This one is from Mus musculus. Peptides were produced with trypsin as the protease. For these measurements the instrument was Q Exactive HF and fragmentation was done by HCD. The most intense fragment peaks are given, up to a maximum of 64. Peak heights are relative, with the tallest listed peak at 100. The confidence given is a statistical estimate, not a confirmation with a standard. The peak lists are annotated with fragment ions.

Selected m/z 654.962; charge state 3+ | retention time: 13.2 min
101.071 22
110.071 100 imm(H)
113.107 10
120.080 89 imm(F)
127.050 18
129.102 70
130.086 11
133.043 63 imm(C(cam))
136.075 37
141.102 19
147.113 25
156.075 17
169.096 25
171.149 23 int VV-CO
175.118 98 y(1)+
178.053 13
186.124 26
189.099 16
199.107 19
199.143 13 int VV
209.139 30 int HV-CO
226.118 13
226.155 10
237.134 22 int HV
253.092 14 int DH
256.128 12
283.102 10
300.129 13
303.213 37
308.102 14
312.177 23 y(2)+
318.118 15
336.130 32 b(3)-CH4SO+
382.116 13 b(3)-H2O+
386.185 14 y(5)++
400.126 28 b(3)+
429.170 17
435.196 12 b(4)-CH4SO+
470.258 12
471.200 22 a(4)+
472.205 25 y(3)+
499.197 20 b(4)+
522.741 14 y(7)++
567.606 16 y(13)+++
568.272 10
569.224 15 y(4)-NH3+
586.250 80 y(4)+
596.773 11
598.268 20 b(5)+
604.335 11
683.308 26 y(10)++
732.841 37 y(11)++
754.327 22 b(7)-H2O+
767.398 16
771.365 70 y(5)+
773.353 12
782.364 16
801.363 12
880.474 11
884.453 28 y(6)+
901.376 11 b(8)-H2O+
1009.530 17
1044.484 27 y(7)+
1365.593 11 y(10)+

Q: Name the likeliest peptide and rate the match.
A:
* M[+15.9949]DHVVSSFC[+57.0215]IK[+57.0215]NC[+57.0215]HR (0.90)